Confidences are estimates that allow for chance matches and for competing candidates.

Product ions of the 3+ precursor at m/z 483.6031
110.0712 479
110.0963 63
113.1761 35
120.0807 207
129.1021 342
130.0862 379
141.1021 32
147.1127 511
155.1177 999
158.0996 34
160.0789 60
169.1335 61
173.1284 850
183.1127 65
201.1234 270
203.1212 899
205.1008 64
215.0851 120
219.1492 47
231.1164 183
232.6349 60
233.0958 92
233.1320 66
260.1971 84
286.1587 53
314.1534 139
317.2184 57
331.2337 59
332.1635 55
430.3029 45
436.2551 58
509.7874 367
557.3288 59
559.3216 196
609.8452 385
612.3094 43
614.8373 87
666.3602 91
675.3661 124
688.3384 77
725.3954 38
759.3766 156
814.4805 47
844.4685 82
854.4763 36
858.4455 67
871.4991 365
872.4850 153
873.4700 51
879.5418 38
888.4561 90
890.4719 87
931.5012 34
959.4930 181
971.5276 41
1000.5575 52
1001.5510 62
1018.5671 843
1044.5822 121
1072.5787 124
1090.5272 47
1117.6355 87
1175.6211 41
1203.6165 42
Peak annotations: 147.1127 y1 +K | 260.1971 y2 +I | 331.2337 y3 +A | 557.3288 y5 +PE | 814.4805 y7 +TR | 871.4991 y8 +G | 436.2551 y8 2+ | 1018.5671 y9 +F | 509.7874 y9 2+ | 1117.6355 y10 +V | 559.3216 y10 2+ | 609.8452 y11 2+ +T | 675.3661 y12 2+ +M | 231.1164 b2 +VM | 332.1635 b3 +T | 129.1021 y1-H2O | 130.0862 y1-NH3 | 854.4763 y8-NH3 | 1000.5575 y9-H2O | 666.3602 y12-H2O 2+ | 314.1534 b3-H2O | 203.1212 a2 | 173.1284 TV-CO internal | 183.1127 TV-H2O internal | 201.1234 TV internal | 205.1008 MT-CO internal | 215.0851 MT-H2O internal | 233.0958 MT internal | 120.0807 imm F
Proposed sequence: VMTVFGTRPEAIK (prob. 0.99)
Modified residues: none
Formula: C65H109N17O18S
Theoretical neutral mass: 1447.7857 Da
Mass error: +1.2 ppm
Backbone bonds with an ion: 10 of 12
Protein: UDP-N-acetylglucosamine 2-epimerase (non-hydrolyzing) (GQ588_14350, A0A857DL98)
Residues: 10-22
Organism: Dehalobacter restrictus
Precursor neutral mass: 1447.787 Da
Order not shown by the fragments: T7-R8, P9-E10

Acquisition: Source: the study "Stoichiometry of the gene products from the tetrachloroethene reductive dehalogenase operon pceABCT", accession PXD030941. Sample: Dehalobacter restrictus. Cell-free extracts and soluble and membrane fractions from cultures grown on H2 with tetrachloroethene were analysed by discovery shotgun proteomics. These runs guided peptide selection for a targeted, heavy-peptide quantification. Protein digestion was performed with trypsin. Measured on Orbitrap Exploris 480 (HCD).